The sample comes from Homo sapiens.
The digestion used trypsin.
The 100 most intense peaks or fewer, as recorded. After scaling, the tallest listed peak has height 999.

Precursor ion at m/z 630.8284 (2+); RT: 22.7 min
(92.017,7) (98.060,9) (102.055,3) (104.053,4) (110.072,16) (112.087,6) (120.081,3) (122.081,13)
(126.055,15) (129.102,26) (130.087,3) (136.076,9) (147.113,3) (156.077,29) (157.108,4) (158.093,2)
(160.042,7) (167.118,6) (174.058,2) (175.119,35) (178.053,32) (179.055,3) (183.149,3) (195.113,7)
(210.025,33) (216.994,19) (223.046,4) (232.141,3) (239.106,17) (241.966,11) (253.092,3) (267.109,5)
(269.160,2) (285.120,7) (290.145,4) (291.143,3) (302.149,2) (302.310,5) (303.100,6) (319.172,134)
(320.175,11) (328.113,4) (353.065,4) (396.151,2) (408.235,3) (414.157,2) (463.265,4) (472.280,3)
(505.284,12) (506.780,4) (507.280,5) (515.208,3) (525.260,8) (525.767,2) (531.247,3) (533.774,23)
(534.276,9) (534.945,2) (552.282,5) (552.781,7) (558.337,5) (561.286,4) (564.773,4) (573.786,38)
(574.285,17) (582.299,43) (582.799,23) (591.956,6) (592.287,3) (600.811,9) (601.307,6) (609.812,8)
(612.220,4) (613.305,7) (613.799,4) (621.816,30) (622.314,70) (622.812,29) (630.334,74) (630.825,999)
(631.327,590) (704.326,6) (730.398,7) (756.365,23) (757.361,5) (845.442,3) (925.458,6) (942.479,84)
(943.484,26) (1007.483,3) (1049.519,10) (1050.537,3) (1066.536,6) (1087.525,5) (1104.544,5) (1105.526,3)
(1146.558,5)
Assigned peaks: [(175.119, "y(1) +R"), (232.141, "y(2) +G"), (319.172, "y(3) +S"), (531.247, "y(5) +PD"), (756.365, "y(7) +PQ"), (1066.536, "y(10) +PGR"), (533.774, "y(10)^2"), (582.299, "y(11)^2 +P"), (195.113, "b(2) +PP"), (505.284, "b(5) +PGR"), (730.398, "b(7) +PQ"), (942.479, "b(9) +PD"), (157.108, "y(1)-H2O"), (158.093, "y(1)-NH3"), (302.149, "y(3)-NH3"), (1049.519, "y(10)-NH3"), (525.260, "y(10)-NH3^2"), (1146.558, "y(11)-NH3"), (573.786, "y(11)-NH3^2"), (925.458, "b(9)-NH3"), (167.118, "a(2)"), (621.816, "parent-H2O^2"), (622.314, "parent-NH3^2"), (630.825, "parent^2"), (408.235, "internal-PPGR"), (112.087, "immonium R-NH3"), (320.175, "y(3) iso1"), (525.767, "y(10)-NH3^2 iso1"), (534.276, "y(10)^2 iso1"), (574.285, "y(11)-NH3^2 iso1"), (582.799, "y(11)^2 iso1"), (622.812, "parent-NH3^2 iso1"), (631.327, "parent^2 iso1"), (757.361, "y(7) iso1"), (943.484, "b(9) iso1")]
First choice: PPPGRPQPDSGR (confidence 99%)
PTMs: none
Molecular formula: C53H85N19O17
Calculated mass: 1259.6371 Da
Precursor error: +4.1 ppm
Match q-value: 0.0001
Protein match: Heterogeneous nuclear ribonucleoprotein A3 (HNRNPA3, P51991)
Taxon: Homo sapiens
Order not fixed by the main ion series: P3-R5, P6-Q7, P8-D9